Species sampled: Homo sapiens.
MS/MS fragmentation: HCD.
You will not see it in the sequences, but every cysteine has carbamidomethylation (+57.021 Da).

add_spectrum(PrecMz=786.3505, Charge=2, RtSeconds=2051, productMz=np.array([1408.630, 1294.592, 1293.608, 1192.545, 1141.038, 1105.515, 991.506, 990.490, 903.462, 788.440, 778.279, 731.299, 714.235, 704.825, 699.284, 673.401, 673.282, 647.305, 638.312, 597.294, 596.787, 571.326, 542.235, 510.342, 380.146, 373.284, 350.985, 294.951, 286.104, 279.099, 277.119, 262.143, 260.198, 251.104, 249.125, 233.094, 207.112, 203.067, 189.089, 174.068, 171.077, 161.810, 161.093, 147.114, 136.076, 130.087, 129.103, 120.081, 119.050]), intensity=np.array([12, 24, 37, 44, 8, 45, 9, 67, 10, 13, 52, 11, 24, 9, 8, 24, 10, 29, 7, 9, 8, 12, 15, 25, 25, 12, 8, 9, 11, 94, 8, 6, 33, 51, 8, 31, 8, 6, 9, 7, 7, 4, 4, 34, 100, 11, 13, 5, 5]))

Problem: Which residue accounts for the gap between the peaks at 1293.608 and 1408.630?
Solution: Spacing 115.022 -> aspartate (D), residue mass 115.027.

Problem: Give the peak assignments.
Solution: 147.11 = y(1) | 260.20 = y(2) | 373.28 = y(3) | 510.34 = y(4) | 673.40 = y(5) | 788.44 = y(6) | 903.46 = y(7) | 990.49 = y(8) | 1105.52 = y(9) | 1192.55 = y(10) | 596.79 = y(10)++ | 1293.61 = y(11) | 647.31 = y(11)++ | 1408.63 = y(12) | 704.83 = y(12)++ | 279.10 = b(2) | 380.15 = b(3) | 129.10 = y(1)-H2O | 130.09 = y(1)-NH3 | 251.10 = a(2) | 161.09 = int TS-CO | 171.08 = int TS-H2O | 189.09 = int TS | 203.07 = int SD | 136.08 = imm. Y | 597.29 = y(10)++ isotope

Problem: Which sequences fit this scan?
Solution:
1. YDTSDSDDYHLLK	0.99

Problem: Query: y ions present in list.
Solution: y1, y2, y3, y4, y5, y6, y7, y8, y9, y10, y11 and y12.